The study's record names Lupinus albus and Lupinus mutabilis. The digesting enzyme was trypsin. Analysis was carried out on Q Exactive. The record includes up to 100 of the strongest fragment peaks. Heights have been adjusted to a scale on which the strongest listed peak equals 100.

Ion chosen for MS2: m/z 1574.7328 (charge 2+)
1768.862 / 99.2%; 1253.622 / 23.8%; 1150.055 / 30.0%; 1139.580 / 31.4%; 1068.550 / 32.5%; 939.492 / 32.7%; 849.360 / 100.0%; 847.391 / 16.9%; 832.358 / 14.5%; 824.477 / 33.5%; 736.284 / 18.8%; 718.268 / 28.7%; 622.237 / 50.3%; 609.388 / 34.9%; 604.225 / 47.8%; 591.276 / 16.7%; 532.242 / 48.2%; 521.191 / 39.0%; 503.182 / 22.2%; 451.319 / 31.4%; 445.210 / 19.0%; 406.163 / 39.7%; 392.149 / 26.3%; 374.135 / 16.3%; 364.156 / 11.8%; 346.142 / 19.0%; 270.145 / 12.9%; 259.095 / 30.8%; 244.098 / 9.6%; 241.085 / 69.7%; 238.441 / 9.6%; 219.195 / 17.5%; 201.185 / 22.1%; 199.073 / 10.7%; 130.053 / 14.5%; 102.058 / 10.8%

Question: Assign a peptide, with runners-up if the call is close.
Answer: (ac)-SEFDTNIPTAFDPFAEANAEDSGAGTK(itraq8)
Assignment confidence: 99%
Alternative assignments: nothing close

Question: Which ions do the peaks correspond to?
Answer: b7 (849.360) | y15 (1768.862) | b2-H2O (241.085) | b5 (622.237) | internal PTAFD (532.242) | b5-H2O (604.225) | b3 (406.163) | b4 (521.191) | y3 (609.388) | y6 (824.477) | y7 (939.492) | y8 (1068.550) | y9 (1139.580) | y1 (451.319) | b2 (259.095) | b6-H2O (718.268) | internal EFD (392.149) | y10 (1253.622) | b4-H2O (503.182) | internal PFAE (445.210) | b6 (736.284) | internal EFD-H2O (374.135) | internal PTA (270.145)